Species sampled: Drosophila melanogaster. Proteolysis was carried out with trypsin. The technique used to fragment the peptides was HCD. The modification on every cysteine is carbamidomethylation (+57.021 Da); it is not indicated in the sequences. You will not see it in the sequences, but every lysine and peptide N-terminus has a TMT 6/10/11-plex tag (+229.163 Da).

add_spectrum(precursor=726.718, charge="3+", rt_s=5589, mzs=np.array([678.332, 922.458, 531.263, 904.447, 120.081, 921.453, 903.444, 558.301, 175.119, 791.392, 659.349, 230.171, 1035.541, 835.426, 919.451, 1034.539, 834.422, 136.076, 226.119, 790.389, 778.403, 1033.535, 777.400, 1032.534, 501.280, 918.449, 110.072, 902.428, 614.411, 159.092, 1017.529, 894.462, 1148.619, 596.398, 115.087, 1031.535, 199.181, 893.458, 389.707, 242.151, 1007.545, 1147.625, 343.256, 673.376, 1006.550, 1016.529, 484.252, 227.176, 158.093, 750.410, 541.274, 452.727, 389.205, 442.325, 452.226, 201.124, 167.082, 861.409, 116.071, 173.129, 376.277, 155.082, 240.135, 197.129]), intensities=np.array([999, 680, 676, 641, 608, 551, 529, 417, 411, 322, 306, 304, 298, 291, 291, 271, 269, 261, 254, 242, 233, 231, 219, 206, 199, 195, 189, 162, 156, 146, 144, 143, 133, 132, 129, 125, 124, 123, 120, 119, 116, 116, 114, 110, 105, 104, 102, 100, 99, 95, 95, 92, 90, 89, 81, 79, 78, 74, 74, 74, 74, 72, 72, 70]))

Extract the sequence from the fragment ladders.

The precursor ion at m/z 726.718 carries charge 3+, so its neutral mass is 2177.132 Da.

Here is the y series, read from the C-terminus and starting from water plus a proton (19.018):
y1 175.119: +156.101 = R
y 501.280: +326.161 = a gap (residues unknown)
y 558.301: +57.021 = G
y 659.349: +101.048 = T
y 790.389: +131.040 = M
y 918.449: +128.060 = Q
y 1031.535: +113.086 = L/I
Interval from the last y ion to the full peptide (MH+): 1146.60 = a gap (residues unknown)

The b ions, taken from the N-terminus, build up from a proton (1.007):
b 531.263: +530.256 = tentatively D + W, after taking off the terminal +229.16, order unknown
b 678.332: +147.069 = F
b 777.400: +99.068 = V
b 834.422: +57.022 = G
b 921.453: +87.031 = S
b 1034.539: +113.086 = L/I
b 1147.625: +113.086 = L/I

Combined: <530.256>FVGSLLLQMTG<326.161>R. These steps give only the mass of each gap. L is written for L/I.

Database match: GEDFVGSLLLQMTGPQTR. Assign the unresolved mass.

530.256: (+229.16)-GED, 530.254 by calculation
326.161: PQT, 326.159 by calculation
Total: 2177.135 Da calculated, 2177.132 Da from the precursor.

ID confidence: confident, 99%
Annotated peaks: [(120.08, "imm F"), (155.08, "int GP"), (158.09, "y1-NH3"), (173.13, "int SL-CO"), (175.12, "y1"), (199.18, "int LL-CO"), (201.12, "int SL"), (226.12, "int PQ"), (227.18, "int LL"), (230.17, "tag ion"), (242.15, "int LQ"), (484.25, "y4-NH3"), (501.28, "y4"), (531.26, "b3"), (541.27, "y5-NH3"), (558.30, "y5"), (659.35, "y6"), (678.33, "b4"), (777.40, "b5"), (790.39, "y7"), (834.42, "b6"), (893.46, "a7"), (903.44, "b7-H2O"), (918.45, "y8"), (921.45, "b7"), (1006.55, "a8"), (1007.55, "a8 M+1"), (1016.53, "b8-H2O"), (1031.54, "y9"), (1034.54, "b8"), (1035.54, "b8 M+1"), (1147.63, "b9"), (1148.62, "b9 M+1")]